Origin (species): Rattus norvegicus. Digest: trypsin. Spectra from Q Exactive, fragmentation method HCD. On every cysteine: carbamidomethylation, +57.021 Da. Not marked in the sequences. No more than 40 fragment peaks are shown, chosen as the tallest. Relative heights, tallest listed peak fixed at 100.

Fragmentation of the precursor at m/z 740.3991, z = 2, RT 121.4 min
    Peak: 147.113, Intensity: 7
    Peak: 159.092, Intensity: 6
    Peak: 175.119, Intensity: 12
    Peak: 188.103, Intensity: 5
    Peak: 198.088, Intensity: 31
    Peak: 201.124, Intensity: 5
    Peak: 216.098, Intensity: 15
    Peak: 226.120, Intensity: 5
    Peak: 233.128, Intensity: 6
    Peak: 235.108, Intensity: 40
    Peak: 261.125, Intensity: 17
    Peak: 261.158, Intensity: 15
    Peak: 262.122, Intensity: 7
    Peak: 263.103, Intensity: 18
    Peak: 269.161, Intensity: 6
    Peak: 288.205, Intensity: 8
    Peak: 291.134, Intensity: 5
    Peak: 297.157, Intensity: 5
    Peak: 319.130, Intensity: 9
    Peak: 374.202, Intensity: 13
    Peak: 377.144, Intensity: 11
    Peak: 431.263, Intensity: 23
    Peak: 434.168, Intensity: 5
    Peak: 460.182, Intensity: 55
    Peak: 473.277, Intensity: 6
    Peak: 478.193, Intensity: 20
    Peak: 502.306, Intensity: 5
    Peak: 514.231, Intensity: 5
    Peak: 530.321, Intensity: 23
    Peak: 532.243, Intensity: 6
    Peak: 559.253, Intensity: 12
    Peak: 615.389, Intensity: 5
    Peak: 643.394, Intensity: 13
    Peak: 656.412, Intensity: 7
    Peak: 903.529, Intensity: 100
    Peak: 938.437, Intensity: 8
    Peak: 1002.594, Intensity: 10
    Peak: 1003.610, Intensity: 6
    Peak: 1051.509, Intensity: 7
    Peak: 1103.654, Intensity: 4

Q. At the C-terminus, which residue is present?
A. Lysine [K].

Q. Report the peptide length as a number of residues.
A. 13 residues in total.

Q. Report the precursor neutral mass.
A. 1478.784 Da. Working: subtract the proton mass 1.00728 from the m/z, then multiply by 2.

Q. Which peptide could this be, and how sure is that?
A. DFNTVPYIVGINK
How sure: secure

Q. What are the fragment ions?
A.
- 147.11: y1 +K
- 261.16: y2 +N
- 431.26: y4 +GI
- 530.32: y5 +V
- 903.53: y8 +PYI
- 1002.59: y9 +V
- 1103.65: y10 +T
- 263.10: b2 +DF
- 377.14: b3 +N
- 478.19: b4 +T
- 460.18: b4-H2O
- 559.25: b5-H2O
- 235.11: a2
- 188.10: internal NT-CO
- 198.09: internal NT-H2O
- 201.12: internal TV
- 216.10: internal NT
- 233.13: internal PY-CO
- 261.13: internal PY
- 473.28: internal VPYI